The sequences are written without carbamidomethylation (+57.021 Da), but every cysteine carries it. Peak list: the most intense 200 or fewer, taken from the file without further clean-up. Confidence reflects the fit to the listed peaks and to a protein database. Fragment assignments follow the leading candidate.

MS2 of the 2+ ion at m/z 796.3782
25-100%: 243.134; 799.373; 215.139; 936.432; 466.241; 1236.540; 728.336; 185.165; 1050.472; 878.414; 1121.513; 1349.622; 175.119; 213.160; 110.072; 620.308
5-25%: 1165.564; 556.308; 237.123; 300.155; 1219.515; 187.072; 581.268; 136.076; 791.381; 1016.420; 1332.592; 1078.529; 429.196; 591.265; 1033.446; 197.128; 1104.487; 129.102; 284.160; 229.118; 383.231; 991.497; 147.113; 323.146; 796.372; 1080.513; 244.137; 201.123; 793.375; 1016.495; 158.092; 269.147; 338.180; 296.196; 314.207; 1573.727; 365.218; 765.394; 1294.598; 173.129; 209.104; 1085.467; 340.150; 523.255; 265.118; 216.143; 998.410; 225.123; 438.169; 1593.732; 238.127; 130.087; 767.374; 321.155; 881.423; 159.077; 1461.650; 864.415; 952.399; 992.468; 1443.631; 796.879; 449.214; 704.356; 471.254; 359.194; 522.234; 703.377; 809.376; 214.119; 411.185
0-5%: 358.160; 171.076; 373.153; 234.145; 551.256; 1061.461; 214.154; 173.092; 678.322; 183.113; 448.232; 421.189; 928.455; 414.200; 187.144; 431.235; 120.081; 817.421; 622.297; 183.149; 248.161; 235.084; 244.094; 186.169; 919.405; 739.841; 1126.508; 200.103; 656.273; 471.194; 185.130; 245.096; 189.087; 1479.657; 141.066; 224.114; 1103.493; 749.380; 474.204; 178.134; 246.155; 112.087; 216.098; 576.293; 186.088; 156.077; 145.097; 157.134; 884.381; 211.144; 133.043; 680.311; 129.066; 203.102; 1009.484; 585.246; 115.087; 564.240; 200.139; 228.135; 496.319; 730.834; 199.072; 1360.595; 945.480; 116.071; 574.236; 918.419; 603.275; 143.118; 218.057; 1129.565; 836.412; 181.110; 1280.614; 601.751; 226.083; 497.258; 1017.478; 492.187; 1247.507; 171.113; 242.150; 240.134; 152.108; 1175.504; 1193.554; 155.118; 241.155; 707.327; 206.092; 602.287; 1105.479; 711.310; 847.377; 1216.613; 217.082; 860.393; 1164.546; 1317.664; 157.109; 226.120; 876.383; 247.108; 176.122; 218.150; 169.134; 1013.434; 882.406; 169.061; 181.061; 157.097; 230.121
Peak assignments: 175.119 y1 +R, 338.180 y2 +Y, 466.241 y3 +Q, 581.268 y4 +D, 728.336 y5 +F, 799.373 y6 +A, 936.432 y7 +H, 1050.472 y8 +N, 1121.513 y9 +A, 1236.540 y10 +D, 1349.622 y11 +I, 739.841 y12(2+) +E, 243.134 b2 +LE, 864.415 b8, 1126.508 b10 +FD, 157.109 y1-H2O, 158.092 y1-NH3, 321.155 y2-NH3, 448.232 y3-H2O, 449.214 y3-NH3, 564.240 y4-NH3, 711.310 y5-NH3, 918.419 y7-H2O, 919.405 y7-NH3, 1033.446 y8-NH3, 1103.493 y9-H2O, 1104.487 y9-NH3, 1219.515 y10-NH3, 1332.592 y11-NH3, 1461.650 y12-NH3, 730.834 y12-H2O(2+), 225.123 b2-H2O, 215.139 a2, 159.077 int DA-CO, 181.110 int HA-CO, 186.088 int AN, 187.072 int DA, 201.123 int ID-CO, 209.104 int HA, 216.098 int DQ-CO, 229.118 int ID, 244.094 int DQ, 300.155 int IDA, 323.146 int ANH, 340.150 int EID-H2O, 358.160 int EID, 414.200 int IDAN, 429.196 int EIDA, 110.072 imm. H, 112.087 imm. R-NH3, 120.081 imm. F, 136.076 imm. Y, 176.122 y1 13C, 216.143 a2 13C, 230.121 int ID 13C, 244.137 b2 13C
Match: LEIDANHAFDQYR (confidence 99%)
Mods: none; Calculated monoisotopic mass: 1590.7427 Da; Share of listed intensity explained: 55%; Bonds covered: 12 of 12

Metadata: The study's record names Spodoptera frugiperda and Trichoplusia ni. Experimental condition: strain: Sf21; material: cells; extract: tryptic peptides, high pH reversed-phase prefractionated; method: MaxQuant Andromeda peak list, HCD FTMS. Enzymatic digestion was performed using trypsin. These are deconvoluted peaks, so an ion of higher charge, the precursor included, can appear at its 1+ m/z.